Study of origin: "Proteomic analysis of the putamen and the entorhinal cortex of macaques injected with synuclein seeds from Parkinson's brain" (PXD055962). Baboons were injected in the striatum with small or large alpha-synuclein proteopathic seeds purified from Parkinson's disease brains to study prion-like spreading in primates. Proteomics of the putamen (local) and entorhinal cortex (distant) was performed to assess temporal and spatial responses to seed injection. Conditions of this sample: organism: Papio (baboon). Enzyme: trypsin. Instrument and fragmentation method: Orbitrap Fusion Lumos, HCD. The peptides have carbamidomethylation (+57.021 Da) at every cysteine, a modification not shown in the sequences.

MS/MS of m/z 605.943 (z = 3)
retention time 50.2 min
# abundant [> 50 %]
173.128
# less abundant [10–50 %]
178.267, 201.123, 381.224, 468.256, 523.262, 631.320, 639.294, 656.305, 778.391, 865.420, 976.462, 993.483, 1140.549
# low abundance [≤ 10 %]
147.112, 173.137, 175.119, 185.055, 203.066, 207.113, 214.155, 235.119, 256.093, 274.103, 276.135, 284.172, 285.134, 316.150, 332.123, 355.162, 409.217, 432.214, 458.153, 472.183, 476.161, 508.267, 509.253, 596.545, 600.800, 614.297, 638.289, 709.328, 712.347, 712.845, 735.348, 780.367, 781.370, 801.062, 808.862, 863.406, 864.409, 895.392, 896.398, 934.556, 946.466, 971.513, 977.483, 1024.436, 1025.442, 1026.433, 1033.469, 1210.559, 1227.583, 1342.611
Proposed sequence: SLDSADSFQSFYSPHK, 0.99
PTMs: none
Elemental formula: C81H114N20O28
Theoretical neutral mass: 1814.8111 Da
Intensity explained: 58%
Source protein: Syntaxin-binding protein 1 (STXBP1, A0A096P203)
Termini: one end was not made by the enzyme
Order not shown by the fragments: S1-L2, S4-A5
Marked peaks:
- y1, 147.112
- a2, 173.128
- int. DS-H2O, 185.055
- b2, 201.123
- int. DS, 203.066
- int. PH, 235.119
- int. DSA-H2O, 256.093
- int. DSA, 274.103
- int. FQ, 276.135
- y2, 284.172
- b3, 316.150
- y3, 381.224
- y4, 468.256
- y10++, 614.297
- y5, 631.320
- y6, 778.391
- y7, 865.420
- y8-NH3, 976.462
- y8, 993.483
- y9, 1140.549
- y10-NH3, 1210.559
- y10, 1227.583
- y11, 1342.611